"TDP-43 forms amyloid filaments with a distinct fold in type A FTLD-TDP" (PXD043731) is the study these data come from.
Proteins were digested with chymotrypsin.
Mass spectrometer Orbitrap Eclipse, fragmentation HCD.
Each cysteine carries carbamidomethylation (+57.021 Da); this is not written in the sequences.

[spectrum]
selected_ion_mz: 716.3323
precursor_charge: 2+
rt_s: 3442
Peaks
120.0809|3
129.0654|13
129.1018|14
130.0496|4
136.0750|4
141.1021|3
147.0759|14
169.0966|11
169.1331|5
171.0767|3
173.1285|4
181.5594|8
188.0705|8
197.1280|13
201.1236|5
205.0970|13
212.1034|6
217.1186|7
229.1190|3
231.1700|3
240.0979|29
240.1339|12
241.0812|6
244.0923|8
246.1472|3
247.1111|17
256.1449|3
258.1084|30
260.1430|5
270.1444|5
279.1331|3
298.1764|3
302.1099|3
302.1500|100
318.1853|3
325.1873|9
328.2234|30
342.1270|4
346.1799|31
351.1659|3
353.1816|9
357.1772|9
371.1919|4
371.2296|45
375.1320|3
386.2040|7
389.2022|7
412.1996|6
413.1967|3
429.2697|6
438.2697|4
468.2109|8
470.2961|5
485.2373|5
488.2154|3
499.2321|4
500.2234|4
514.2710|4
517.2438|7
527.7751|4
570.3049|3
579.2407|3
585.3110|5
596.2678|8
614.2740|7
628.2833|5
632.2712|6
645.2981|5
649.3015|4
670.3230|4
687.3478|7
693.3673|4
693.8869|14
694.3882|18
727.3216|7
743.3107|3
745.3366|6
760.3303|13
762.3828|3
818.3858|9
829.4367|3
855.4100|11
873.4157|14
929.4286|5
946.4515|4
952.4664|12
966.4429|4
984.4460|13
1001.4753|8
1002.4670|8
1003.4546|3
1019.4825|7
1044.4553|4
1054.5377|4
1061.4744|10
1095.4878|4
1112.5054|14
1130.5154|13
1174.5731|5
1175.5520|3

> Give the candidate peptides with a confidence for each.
{"EQIDQMKEQPW": 0.99}

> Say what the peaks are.
y1 205.0970, b2-H2O 240.0979, b2-NH3 241.0812, b2 258.1084, y2 302.1500, b3-H2O 353.1816, internal-QID 357.1772, b3 371.1919, internal-DQM 375.1320, internal-KEQ 386.2040, y3-H2O 412.1996, b4-H2O 468.2109, internal-QIDQ 485.2373, internal-IDQM 488.2154, internal-QMKE 517.2438, b5-H2O 596.2678, b5 614.2740, y5-NH3 670.3230, y5 687.3478, y6 818.3858, b7-H2O 855.4100, b7 873.4157, y7-NH3 929.4286, y7 946.4515, b8-H2O 984.4460, b8 1002.4670, y8-NH3 1044.4553, y8 1061.4744, b9-H2O 1112.5054, b9 1130.5154

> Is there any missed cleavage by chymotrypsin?
No, none.

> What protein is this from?
Cytoplasmic dynein 1 heavy chain 1 (DYNC1H1, Q14204), residues 1341 to 1351.